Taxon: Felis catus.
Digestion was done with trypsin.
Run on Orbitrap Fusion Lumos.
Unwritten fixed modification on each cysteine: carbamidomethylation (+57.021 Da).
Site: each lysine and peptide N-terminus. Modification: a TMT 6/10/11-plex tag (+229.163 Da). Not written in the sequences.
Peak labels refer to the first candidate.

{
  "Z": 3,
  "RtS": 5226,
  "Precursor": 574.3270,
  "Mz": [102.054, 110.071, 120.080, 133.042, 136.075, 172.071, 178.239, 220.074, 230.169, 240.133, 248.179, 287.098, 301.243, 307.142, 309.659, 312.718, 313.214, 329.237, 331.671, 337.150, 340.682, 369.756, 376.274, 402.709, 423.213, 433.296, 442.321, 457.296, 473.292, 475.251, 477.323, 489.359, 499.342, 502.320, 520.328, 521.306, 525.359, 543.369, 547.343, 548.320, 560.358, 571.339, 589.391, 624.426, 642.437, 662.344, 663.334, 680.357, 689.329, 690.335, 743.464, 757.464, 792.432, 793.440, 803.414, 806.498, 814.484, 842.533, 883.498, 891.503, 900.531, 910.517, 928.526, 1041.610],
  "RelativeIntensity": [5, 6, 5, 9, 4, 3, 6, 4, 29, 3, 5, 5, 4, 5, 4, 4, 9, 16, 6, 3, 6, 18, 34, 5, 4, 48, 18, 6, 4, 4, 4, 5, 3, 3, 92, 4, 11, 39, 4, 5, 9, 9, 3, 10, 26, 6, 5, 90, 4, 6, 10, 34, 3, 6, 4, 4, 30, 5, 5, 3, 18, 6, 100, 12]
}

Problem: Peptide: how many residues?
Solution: Number of residues: 12.

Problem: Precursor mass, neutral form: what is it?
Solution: The expression (m/z − 1.00728) × 3 evaluates to 1719.959 Da.

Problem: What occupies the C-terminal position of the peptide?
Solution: It is lysine (K).

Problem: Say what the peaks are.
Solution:
133.042  imm(C(cam))
172.071  int. GN
230.169  cleaved tag
287.098  int. DGN
301.243  a_1
329.237  b_1
340.682  y_4²⁺
376.274  y_1
433.296  y_2
442.321  b_2
502.320  y_3-H2O
520.328  y_3
525.359  b_3-H2O
543.369  b_3
624.426  b_4-H2O
642.437  b_4
662.344  y_4-H2O
663.334  y_4-NH3
680.357  y_4
757.464  b_5
793.440  y_5
814.484  b_6
900.531  a_7
910.517  b_7-H2O
928.526  b_7
1041.610  b_8

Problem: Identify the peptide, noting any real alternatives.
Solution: VITVDGNICSGK 0.99

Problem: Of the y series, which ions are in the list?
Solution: y1, y2, y3, y4 and y5.

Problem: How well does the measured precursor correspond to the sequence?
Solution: The m/z should be 574.3271 in theory, so the error is -0.2 ppm.

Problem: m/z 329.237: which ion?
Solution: The peak at m/z 329.237 is assigned to b_1, which represents the first residue (V), charge 1+.